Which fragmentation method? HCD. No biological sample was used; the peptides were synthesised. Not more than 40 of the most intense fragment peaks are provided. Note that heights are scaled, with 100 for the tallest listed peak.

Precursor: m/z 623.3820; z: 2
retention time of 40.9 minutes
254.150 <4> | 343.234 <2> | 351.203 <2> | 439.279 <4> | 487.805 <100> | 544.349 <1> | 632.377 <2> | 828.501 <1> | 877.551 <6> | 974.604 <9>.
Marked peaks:
ion	m/z
y3 +PVK	343.234
y9	877.551
y9 2+	439.279
y10 +P	974.604
y10 2+	487.805
y11 2+ +I	544.349
b3-H2O	254.150
b4-H2O	351.203
Plausible peptides: {"ASIPPGVPALPVK": "fairly high, 90%"}
Calculated mass: 1244.7493 Da
Precursor mass error: +0.2 ppm
Matched intensity: 98%
Bonds covered: 4 of 12